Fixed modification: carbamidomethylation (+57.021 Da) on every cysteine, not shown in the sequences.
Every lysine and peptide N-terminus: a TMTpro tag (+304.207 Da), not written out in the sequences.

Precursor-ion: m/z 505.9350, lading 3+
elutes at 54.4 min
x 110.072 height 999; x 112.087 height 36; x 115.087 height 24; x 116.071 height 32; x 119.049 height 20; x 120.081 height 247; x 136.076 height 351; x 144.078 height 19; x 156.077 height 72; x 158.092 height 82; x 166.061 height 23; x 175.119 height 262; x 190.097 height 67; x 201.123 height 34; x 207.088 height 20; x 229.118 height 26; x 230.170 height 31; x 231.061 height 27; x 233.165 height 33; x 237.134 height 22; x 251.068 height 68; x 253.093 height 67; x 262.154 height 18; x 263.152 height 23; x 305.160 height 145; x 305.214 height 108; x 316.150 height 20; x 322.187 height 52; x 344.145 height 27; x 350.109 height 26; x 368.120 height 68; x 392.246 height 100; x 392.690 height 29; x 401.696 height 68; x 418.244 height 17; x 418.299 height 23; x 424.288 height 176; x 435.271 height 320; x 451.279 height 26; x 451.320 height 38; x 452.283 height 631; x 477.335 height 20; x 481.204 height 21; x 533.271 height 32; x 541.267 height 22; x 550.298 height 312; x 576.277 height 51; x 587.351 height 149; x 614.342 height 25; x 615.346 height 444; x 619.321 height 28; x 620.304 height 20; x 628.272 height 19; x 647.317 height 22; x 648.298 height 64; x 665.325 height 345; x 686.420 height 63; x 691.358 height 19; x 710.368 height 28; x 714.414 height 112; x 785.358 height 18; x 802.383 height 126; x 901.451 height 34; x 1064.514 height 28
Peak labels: 110.072 is immonium H, 452.283 is b1+, 615.346 is b2+, 136.076 is immonium Y, 665.325 is y5+, 435.271 is y3+, 550.298 is y4+, 175.119 is y1+, 120.081 is immonium F, 424.288 is a1+, 587.351 is a2+, 305.160 is y2-NH3+, 802.383 is y6+, 714.414 is b3+, 305.214 is tag ion, 158.092 is y1-NH3+, 401.696 is y6++, 368.120 is internal-HN[+0.9840]D, 253.093 is internal-HN[+0.9840], 648.298 is y5-NH3+, 686.420 is a3+, 322.187 is y2+, 112.087 is immonium R-NH3, 201.123 is internal-DI-CO, 901.451 is y7+, 533.271 is y4-NH3+, 392.690 is y6-H2O++, 1064.514 is y8+, 344.145 is internal-N[+0.9840]DI, 231.061 is internal-N[+0.9840]D, 229.118 is internal-DI, 541.267 is b6++, 647.317 is y5-H2O+, 237.134 is internal-VH, 481.204 is internal-HN[+0.9840]DI, 785.358 is y6-NH3+, 418.244 is y3-NH3+
Best match: FYVHN[+0.9840]DIFR
Match probability: 99%
Elemental formula: C66[13C]7H103N15[15N]2O18 | Matched intensity: 86% | Bonds covered: 8 of 8 | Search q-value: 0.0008 | Protein's organism: Homo sapiens | Observed mass: 1514.783 Da | Stretches of unproven order: none

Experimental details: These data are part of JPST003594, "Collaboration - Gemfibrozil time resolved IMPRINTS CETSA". Species sampled: Homo sapiens. Sample conditions: strain: PC3; fraction: 12. The proteins underwent trypsin digestion. Acquisition details: instrument Q Exactive, fragmentation HCD.